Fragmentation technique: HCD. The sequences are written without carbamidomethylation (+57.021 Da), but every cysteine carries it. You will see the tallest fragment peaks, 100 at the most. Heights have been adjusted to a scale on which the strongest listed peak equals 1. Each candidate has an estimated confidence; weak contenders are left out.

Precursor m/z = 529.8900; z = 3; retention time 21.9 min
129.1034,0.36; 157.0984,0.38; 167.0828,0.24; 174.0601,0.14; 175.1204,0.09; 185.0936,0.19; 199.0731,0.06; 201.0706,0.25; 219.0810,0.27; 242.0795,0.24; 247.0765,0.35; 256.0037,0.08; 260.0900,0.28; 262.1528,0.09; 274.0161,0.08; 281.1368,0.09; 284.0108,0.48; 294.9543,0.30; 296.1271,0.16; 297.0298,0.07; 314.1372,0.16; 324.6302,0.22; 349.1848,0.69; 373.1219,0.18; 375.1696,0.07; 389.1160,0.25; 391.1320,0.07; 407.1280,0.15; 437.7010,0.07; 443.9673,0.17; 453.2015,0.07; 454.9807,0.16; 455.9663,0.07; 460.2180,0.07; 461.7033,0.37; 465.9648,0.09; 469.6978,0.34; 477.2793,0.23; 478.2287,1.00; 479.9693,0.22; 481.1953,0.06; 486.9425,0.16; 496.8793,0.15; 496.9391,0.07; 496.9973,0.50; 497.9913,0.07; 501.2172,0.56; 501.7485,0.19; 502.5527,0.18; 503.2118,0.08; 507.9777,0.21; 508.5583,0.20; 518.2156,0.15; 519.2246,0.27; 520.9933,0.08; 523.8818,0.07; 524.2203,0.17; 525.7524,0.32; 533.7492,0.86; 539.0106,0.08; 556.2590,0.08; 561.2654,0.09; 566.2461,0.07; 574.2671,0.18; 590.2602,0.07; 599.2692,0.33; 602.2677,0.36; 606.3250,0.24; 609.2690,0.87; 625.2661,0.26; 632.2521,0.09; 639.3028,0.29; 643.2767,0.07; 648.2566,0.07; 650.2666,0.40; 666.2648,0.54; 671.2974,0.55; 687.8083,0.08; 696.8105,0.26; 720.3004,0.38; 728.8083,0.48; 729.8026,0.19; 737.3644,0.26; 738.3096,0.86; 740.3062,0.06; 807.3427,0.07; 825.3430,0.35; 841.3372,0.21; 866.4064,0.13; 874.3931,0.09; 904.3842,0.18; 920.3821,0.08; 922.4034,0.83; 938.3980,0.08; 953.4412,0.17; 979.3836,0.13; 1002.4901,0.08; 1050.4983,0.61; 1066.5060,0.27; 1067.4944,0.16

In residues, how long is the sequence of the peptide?
It contains 14 residues.

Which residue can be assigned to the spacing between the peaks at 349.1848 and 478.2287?
The gap amounts to 129.0439; the matching residue is glutamate (E) at residue mass 129.0426.

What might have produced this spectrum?
KMDGSM[Oxidation]PSEMESSR
Certainty: 98%
Could also be: n/a

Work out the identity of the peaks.
175.1204 -> y1 | 242.0795 -> internal-DGS-H2O | 260.0900 -> internal-DGS | 262.1528 -> y2 | 296.1271 -> internal-PSE-H2O | 314.1372 -> internal-PSE | 324.6302 -> b6-H2O 2+ | 349.1848 -> y3 | 375.1696 -> b3 | 391.1320 -> internal-MDGS | 407.1280 -> internal-DGSM[Oxidation] | 460.2180 -> y4-H2O | 461.7033 -> y8 2+ | 478.2287 -> y4 | 481.1953 -> b9-H2O 2+ | 501.2172 -> b5-H2O | 508.5583 -> p-CH4SO 3+ | 519.2246 -> b5 | 523.8818 -> p-H2O 3+ | 524.2203 -> p-NH3 3+ | 602.2677 -> b6-CH4SO | 609.2690 -> y5 | 648.2566 -> b6-H2O | 666.2648 -> b6 | 720.3004 -> y6-H2O | 738.3096 -> y6 | 807.3427 -> y7-H2O | 825.3430 -> y7 | 904.3842 -> y8-H2O | 922.4034 -> y8 | 979.3836 -> b9

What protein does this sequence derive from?
cTAGE family member 15 (CTAGE15, A4D2H0), residues 652 to 665; it is shared, with other genes numbering 3.